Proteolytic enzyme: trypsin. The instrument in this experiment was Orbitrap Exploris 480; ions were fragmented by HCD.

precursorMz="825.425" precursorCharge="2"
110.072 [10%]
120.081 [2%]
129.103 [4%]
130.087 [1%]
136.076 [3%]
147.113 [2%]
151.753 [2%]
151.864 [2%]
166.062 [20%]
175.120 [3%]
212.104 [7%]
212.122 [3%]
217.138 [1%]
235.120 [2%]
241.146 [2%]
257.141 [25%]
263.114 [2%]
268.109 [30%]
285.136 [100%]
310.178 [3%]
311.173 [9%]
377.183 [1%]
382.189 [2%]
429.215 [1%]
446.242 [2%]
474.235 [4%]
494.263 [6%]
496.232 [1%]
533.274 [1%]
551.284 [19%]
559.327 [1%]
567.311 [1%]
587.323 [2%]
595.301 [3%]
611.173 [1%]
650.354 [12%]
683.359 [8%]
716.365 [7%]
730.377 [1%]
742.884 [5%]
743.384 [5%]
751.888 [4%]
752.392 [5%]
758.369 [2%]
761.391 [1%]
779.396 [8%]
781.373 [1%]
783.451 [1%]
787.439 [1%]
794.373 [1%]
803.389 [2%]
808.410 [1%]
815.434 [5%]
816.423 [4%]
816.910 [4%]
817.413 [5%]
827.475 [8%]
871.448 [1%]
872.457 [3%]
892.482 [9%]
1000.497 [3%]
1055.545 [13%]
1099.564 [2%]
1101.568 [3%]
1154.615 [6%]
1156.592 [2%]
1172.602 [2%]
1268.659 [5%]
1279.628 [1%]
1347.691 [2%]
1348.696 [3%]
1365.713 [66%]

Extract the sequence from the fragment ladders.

For the precursor at m/z 825.425 in charge state 2+, the neutral mass is 1648.835 Da.

y series from the C-terminal end, starting value H2O + H+ (19.018):
y1 147.113: +128.095 = K
y2 310.178: +163.065 = Y
y4 494.263: +184.085 = a gap that may be P + S (this step gives no order)
y5 551.284: +57.021 = G
y6 650.354: +99.070 = V
y7 779.396: +129.042 = E
y8 892.482: +113.086 = L/I
y9 1055.545: +163.063 = Y
y10 1154.615: +99.070 = V
y11 1268.659: +114.044 = N
y12 1365.713: +97.054 = P
Subtracting the last y ion from MH+: 284.13 = a gap that may be F + H (this step gives no order)

b ions: N-terminus first, starting mass one proton (1.007):
b2 285.136: +284.129 = a gap that may be F + H (this step gives no order)
b3 382.189: +97.053 = P
b4 496.232: +114.043 = N
b5 595.301: +99.069 = V
b6 758.369: +163.068 = Y
b7 871.448: +113.079 = L/I
b8 1000.497: +129.049 = E
b9 1099.564: +99.067 = V
b10 1156.592: +57.028 = G

These singly charged ions give only part of the sequence: <284.129>PNVYLEVG<184.085>YK. L is written for L/I.

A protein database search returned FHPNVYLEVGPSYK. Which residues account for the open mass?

FH weighs 284.127, for the gap of 284.129.
PS weighs 184.085, for the gap of 184.085.
Whole peptide: calculated 1648.825 Da, measured 1648.835.

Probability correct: 0.99
Marked peaks: 285.136: b2; 1365.713: y12; 257.141: a2; 551.284: y5; 1055.545: y9; 650.354: y6; 110.072: Imm-H; 311.173: internal PNV; 892.482: y8; 779.396: y7; 683.359: y12(2+); 716.365: internal PNVYLE; 212.104: internal PN; 494.263: y4; 1154.615: y10; 1268.659: y11; 743.384: y13-H2O(2+) iso1; 752.392: y13(2+) iso1; 742.884: y13-H2O(2+); 817.413: prec-NH3(2+) iso1; 816.423: prec-H2O(2+); 129.103: y1-H2O; 474.235: internal PNVY; 751.888: y13(2+); 816.910: prec-NH3(2+); 595.301: b5; 1348.696: y12-NH3; 1000.497: b8; 310.178: y2; 136.076: Imm-Y; 587.323: internal PNVYL; 147.113: y1; 1099.564: b9; 235.120: internal HP; 1156.592: b10; 1347.691: y12-H2O; 120.081: Imm-F; 758.369: b6; 382.189: b3; 130.087: y1-NH3; 496.232: b4; 871.448: b7; 761.391: y7-H2O; 377.183: internal NVY; 533.274: y5-H2O